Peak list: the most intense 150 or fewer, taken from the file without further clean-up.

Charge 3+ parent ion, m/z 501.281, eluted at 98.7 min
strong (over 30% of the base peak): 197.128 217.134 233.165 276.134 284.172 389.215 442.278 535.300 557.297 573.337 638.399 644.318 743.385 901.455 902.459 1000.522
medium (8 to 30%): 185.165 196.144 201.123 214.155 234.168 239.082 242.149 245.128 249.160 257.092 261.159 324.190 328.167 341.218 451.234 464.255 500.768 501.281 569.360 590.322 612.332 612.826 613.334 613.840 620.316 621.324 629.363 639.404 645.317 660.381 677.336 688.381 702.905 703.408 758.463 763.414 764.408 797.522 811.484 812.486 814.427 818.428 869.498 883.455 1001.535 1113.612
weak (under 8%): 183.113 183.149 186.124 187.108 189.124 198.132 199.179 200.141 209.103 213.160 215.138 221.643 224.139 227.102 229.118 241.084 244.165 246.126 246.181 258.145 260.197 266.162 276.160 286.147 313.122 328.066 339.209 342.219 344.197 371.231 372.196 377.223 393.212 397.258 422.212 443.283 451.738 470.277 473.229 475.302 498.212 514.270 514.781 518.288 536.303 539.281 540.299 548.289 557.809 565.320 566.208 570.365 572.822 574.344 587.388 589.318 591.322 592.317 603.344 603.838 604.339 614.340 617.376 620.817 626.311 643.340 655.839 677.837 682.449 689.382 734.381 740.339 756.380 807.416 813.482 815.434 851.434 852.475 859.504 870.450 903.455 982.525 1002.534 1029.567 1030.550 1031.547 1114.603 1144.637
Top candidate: LFQIVSAVSC[Carbamidomethyl]IHK
Chance of being right: 0.99
Theoretical neutral mass: 1500.8123 Da
Explained intensity: 38%
Protein: Serine/threonine-protein kinase Nek9 (NEK9, Q8TD19)
Residues: 157-169
Fragment assignments: 284.172 [y2 +HK], 397.258 [y3 +I], 644.318 [y5 +SC[Carbamidomethyl]], 743.385 [y6 +V], 372.196 [y6^2], 814.427 [y7 +A], 901.455 [y8 +S], 451.234 [y8^2], 1000.522 [y9 +V], 1113.612 [y10 +I], 557.297 [y10^2], 261.159 [b2 +LF], 389.215 [b3 +Q], 266.162 [y2-18], 626.311 [y5-18], 883.455 [y8-18], 982.525 [y9-18], 612.332 [y11-18^2], 612.826 [y11-17^2], 233.165 [a2], 501.281 [precursor^3], 258.145 [int. VSA], 341.218 [int. QIV], 371.231 [int. IVSA], 498.212 [int. SC[Carbamidomethyl]IH], 234.168 [a2+i], 342.219 [int. QIV+i], 451.738 [y8^2+i], 645.317 [y5+i], 815.434 [y7+i], 902.459 [y8+i], 903.455 [y8+2i]

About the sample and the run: Biological source: Homo sapiens. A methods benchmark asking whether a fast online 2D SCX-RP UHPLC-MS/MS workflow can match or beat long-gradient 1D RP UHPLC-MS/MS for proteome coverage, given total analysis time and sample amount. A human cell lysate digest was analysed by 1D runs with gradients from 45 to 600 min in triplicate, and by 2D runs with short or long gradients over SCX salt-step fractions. Conditions of this sample: run type: fraction series; material: cell lysate tryptic digest; method: 2D SCX-RP UHPLC-MS/MS, long gradients; fraction: SCX 100 mM salt step. Fragmentation = HCD.